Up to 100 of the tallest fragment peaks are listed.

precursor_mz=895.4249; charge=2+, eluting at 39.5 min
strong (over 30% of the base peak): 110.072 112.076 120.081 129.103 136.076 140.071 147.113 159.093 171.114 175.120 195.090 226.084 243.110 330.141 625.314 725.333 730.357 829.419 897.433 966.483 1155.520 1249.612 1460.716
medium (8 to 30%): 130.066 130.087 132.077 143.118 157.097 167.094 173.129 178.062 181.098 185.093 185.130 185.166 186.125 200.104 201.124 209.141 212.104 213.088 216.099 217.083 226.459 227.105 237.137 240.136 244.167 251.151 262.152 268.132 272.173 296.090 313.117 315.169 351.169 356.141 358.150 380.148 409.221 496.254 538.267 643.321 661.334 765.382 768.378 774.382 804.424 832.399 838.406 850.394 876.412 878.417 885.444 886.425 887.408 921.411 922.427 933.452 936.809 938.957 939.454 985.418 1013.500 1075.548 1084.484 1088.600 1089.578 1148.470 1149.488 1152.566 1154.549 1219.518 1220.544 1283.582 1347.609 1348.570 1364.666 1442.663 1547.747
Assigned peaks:
mz,ion
110.07,imm H
243.11,b2
175.12,y1
1249.61,y10
966.48,y8
136.08,imm Y
730.36,y6
829.42,y7
1460.72,y12
120.08,imm F
226.08,b2-17
625.31,y10(2+)
330.14,b3
159.09,imm W
1547.75,y13
496.25,y4
1152.57,y9
643.32,y5
774.38,y13(2+)
886.43,p-18(2+)
409.22,y3
838.41,y14(2+)
313.12,b3-17
Sequence: NQSPNPWHVSFSYAR (99%)
Modified residues: none; Molecular formula: C81H112N24O23; Intensity explained: 38%; Backbone bonds with an ion: 12 of 14

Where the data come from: Enzyme used for proteolysis: trypsin. Fragmentation type: HCD.